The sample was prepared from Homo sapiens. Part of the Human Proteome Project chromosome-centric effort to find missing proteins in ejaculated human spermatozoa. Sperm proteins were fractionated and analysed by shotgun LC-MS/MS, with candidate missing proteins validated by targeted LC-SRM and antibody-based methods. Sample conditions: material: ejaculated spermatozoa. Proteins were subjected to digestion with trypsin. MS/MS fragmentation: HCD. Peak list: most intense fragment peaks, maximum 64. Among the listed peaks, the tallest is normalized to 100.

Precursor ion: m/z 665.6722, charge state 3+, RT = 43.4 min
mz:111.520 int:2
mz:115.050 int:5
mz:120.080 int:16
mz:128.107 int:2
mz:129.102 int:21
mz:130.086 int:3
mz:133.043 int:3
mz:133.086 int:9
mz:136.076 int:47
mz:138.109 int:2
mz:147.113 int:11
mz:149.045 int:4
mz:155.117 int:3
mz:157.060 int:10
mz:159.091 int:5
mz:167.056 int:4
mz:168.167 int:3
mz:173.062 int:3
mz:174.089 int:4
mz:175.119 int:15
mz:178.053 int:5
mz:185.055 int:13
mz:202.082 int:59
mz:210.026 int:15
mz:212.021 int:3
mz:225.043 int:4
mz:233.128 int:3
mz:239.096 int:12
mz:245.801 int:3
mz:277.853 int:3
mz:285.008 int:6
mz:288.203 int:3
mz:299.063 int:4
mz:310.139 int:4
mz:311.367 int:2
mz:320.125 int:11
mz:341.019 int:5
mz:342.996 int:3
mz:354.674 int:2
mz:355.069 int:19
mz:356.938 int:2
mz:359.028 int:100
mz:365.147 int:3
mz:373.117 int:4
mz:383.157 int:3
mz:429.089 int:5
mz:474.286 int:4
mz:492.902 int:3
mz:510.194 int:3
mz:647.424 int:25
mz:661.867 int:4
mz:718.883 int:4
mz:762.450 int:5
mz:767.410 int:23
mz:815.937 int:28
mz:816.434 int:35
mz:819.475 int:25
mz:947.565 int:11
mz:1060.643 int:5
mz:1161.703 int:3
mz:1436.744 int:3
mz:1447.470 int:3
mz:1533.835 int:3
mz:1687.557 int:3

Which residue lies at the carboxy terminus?
R, arginine.

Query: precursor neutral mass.
Neutral mass: 1993.995 Da; formula: (m/z − 1.00728) × 3.

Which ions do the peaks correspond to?
175.119: y1 +R
288.203: y2 +L
647.424: y5 +LFV
762.450: y6 +D
819.475: y7 +G
947.565: y8 +K
474.286: y8^2
1060.643: y9 +L
1161.703: y10 +T
1436.744: y12 +DC[Carbamidomethyl]
718.883: y12^2
767.410: y13^2 +P
815.937: y14^2 +P
202.082: b2 +SN
365.147: b3 +Y
185.055: b2-NH3
174.089: a2
310.139: PPD internal
373.117: PDC[Carbamidomethyl] internal
120.080: imm. F
133.043: imm. C(cam)
136.076: imm. Y
816.434: y14^2 isotope

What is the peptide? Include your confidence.
SNYPPDC[Carbamidomethyl]TLKGDLFVLR, probability 99%

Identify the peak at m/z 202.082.
mz=202.082; ion=b2; description=the first 2 residues (SN), charge 1+

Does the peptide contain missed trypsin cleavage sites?
n = 1; after K10.

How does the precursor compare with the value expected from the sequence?
With a calculated m/z of 665.6717, the error comes to +0.8 ppm.

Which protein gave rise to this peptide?
Cilia- and flagella-associated protein 251 (CFAP251, Q8TBY9), residues 561 to 577.